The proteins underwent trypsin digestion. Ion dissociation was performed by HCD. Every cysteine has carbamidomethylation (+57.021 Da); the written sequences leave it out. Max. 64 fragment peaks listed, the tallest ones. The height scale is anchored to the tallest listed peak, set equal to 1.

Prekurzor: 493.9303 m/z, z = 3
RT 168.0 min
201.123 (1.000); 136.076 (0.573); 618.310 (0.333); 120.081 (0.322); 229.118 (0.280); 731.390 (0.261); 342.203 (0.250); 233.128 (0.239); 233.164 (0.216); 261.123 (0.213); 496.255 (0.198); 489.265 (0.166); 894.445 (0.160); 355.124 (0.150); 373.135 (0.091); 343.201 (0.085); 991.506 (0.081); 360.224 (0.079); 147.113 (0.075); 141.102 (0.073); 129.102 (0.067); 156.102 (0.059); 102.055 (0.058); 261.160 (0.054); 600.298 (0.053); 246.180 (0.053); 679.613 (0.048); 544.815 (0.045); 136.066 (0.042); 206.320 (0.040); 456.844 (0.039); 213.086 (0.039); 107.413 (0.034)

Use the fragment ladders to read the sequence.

Precursor (3+) at m/z 493.9303: neutral mass 1478.769 Da.

y series | from C-terminus | start H2O + H+ (19.018):
y1 147.113: +128.095 = K
y2 246.180: +99.067 = V
y3 360.224: +114.044 = N
y5 618.310: +258.086 = possibly E + E
y6 731.390: +113.080 = L/I
y7 894.445: +163.055 = Y
Gap between the last y ion and the whole peptide (MH+): 585.33 = an unassigned stretch

Series: b; read from: N-terminus; start: a proton (1.007):
b2 229.118: +228.111 = a gap, perhaps D + L/I, or E + V, or M + P
b3 342.203: +113.085 = L/I
b4 489.265: +147.062 = F
b? 991.506: +502.241 = an unassigned stretch

Joining the ladders at b 489.265 and y 894.445: 97.07 = P
Joining the ladders at b 991.506 and y 618.310: 129.03 = E
Joining the ladders at b 991.506 and y 360.224: 129.05 = E

Combined: (228.111 Da)LFPYLEENVK. These steps give only the mass of each gap. L is written for L/I.

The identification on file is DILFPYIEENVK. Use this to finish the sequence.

DI weighs 228.111, for the gap of 228.111.
Peptide mass: 1478.766 Da (calculated).

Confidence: 99%
Fragment assignments:
* 102.055 = imm. E
* 120.081 = imm. F
* 129.102 = y1-H2O+
* 136.076 = imm. Y
* 147.113 = y1+
* 201.123 = a2+
* 229.118 = b2+
* 233.128 = PY-CO internal
* 233.164 = LF-CO internal
* 246.180 = y2+
* 261.123 = PY internal
* 261.160 = LF internal
* 342.203 = b3+
* 343.201 = y3-NH3+
* 355.124 = EEN-H2O internal
* 360.224 = y3+
* 373.135 = EEN internal
* 489.265 = b4+
* 496.255 = y8++
* 600.298 = y5-H2O+
* 618.310 = y5+
* 731.390 = y6+
* 894.445 = y7+
* 991.506 = b8+